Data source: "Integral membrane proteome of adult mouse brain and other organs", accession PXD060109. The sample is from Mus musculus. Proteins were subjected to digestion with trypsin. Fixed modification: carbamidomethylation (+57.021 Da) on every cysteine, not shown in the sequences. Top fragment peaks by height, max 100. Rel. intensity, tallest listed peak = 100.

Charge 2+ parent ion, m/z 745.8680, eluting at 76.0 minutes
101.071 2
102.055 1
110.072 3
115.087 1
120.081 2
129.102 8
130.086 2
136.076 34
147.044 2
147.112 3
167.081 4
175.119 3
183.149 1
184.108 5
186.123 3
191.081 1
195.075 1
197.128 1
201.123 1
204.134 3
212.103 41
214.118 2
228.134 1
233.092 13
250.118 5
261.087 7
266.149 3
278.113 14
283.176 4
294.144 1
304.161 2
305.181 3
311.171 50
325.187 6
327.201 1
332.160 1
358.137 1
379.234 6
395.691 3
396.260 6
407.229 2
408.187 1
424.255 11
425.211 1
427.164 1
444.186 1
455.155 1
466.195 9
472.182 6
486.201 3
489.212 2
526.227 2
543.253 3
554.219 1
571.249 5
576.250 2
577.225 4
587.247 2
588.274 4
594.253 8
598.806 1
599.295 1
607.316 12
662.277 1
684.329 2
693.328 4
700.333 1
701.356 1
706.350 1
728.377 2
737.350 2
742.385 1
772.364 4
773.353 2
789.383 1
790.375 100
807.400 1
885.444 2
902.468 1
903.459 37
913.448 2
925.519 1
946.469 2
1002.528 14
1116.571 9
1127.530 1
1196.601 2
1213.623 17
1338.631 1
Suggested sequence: YNPNVLPVQ(deam)CTGK (75%) or other (25%)
Precursor neutral mass: 1489.721 Da
Fragment annotation: {"y1-H2O": 129.102, "y1-NH3": 130.086, "Imm-Y": 136.076, "y1": 147.112, "internal NP-CO": 184.108, "y2-H2O": 186.123, "internal PV": 197.128, "y2": 204.134, "internal NP": 212.103, "internal NV": 214.118, "a2": 250.118, "b2-NH3": 261.087, "b2": 278.113, "y3": 305.181, "internal PNV": 311.171, "internal NVL": 327.201, "b3-NH3": 358.137, "y7++": 395.691, "internal PNVL": 424.255, "internal NPNV": 425.211, "b4-NH3": 472.182, "internal PVQ(deam)C": 486.201, "b4": 489.212, "b5-NH3": 571.249, "y5-H2O": 576.250, "y5-NH3": 577.225, "internal PVQ(deam)CT": 587.247, "b5": 588.274, "y5": 594.253, "y11-NH3++": 598.806, "y11++": 607.316, "b6-NH3": 684.329, "y6": 693.328, "b6": 701.356, "precursor-NH3++": 737.350, "y7-H2O": 772.364, "y7-NH3": 773.353, "y7": 790.375, "y8-H2O": 885.444, "y8": 903.459, "y9": 1002.528, "y10": 1116.571, "y11-NH3": 1196.601, "y11": 1213.623}